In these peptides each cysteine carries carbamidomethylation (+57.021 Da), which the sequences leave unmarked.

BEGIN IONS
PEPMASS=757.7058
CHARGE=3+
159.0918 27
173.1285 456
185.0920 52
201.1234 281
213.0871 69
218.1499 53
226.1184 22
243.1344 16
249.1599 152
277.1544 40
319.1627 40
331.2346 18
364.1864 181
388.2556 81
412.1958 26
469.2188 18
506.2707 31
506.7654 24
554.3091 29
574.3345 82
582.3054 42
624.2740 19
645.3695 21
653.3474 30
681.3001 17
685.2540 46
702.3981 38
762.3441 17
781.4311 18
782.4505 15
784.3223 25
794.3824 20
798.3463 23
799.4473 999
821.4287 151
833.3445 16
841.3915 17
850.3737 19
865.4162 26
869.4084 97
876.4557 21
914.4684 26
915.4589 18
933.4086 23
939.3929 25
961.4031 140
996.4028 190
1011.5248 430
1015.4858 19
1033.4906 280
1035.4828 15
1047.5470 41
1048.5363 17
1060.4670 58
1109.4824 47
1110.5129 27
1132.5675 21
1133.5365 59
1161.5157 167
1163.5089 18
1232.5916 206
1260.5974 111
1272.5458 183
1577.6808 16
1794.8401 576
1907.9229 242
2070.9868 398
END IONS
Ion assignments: [(218.15, "y2"), (331.23, "y3"), (388.26, "y4"), (574.33, "y5"), (645.37, "y6"), (702.40, "y7"), (799.45, "y8"), (914.47, "y9"), (1011.52, "y10"), (506.27, "y10^2"), (869.41, "y17^2"), (1794.84, "y18"), (1907.92, "y19"), (2070.99, "y20"), (201.12, "b2"), (364.19, "b3"), (1161.52, "b11"), (1260.60, "b12"), (173.13, "a2"), (1232.59, "a12"), (185.09, "int(PD-CO)"), (213.09, "int(PD)"), (226.12, "int(PGA)"), (249.16, "int(YI-CO)"), (277.15, "int(YI)"), (412.20, "int(PGAW)"), (469.22, "int(PGAWG)"), (582.31, "int(PGAWGL)"), (624.27, "int(PDPGAW)"), (159.09, "immonium W")]
Peptide call: TVYIGGSGFEQVPDPGAWGLAK plus a sodium ion in place of a proton (+21.982 Da), site not determined (90%)
Species: Sordaria macrospora | Observed mass: 2270.096 Da

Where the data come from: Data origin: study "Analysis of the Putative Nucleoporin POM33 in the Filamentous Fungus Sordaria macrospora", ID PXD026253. The sample was sourced from Sordaria macrospora. Mycelium grown 3 d in liquid BMM; anti-TagRFP-T immunoprecipitation on Protein G Dynabeads; SDS-PAGE, lanes cut into 4 pieces, tryptic in-gel digestion, C18 StageTips; nanoLC C18 94 min gradient, Q Exactive HF, top10 HCD DDA; MaxQuant LFQ. Sample details: material: mycelium; medium: biomalt maize medium (BMM), liquid; time: 3 days growth; extract: anti-TagRFP-T pulldown, in-gel tryptic digest. The digestion used trypsin. The spectra were recorded on Q Exactive HF. Where isotope peaks gave a fragment's charge, it was converted to its singly charged m/z.